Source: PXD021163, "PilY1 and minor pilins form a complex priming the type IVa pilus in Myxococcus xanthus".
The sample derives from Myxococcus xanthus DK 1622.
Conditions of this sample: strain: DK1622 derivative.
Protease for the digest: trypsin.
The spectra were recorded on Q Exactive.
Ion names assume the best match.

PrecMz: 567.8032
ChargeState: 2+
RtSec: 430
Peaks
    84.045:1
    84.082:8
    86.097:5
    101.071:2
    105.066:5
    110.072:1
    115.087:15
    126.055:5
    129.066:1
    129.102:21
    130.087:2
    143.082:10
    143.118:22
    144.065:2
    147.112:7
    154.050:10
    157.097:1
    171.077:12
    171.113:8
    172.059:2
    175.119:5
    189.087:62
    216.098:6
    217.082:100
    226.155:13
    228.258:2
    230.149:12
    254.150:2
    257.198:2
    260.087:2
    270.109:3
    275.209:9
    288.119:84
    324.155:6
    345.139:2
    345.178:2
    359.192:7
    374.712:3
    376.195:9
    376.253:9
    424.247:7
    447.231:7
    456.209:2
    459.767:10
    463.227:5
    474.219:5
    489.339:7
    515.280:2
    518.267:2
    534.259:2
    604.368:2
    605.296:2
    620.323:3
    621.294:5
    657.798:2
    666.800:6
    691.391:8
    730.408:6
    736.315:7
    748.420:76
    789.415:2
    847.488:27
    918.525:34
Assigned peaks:
ion	m/z
y1	147.112
y2	275.209
y3	376.253
y4	489.339
y5	604.368
y6	691.391
y7	748.420
y7^2	374.712
y8	847.488
y8^2	424.247
y9	918.525
y9^2	459.767
b2	217.082
b3	288.119
y1-H2O	129.102
y1-NH3	130.087
y2-H2O	257.198
y7-H2O	730.408
y10-H2O^2	515.280
b3-H2O	270.109
a2	189.087
internal AV-CO	143.118
internal VG	157.097
internal AV	171.113
internal TK	230.149
internal GSD	260.087
immonium E-H2O	84.045
immonium K-NH3	84.082
immonium L/I	86.097
Proposed sequence: SEAVGSDITKK
P(correct): 99%
Modified residues: none; Precursor error: -0.9 ppm; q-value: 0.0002; Protein: Tetratricopeptide repeat protein (MXAN_4870, Q1D2U5); Taxon: Myxococcus xanthus; Observed mass: 1133.592 Da; Residues the ladder does not order: S1-E2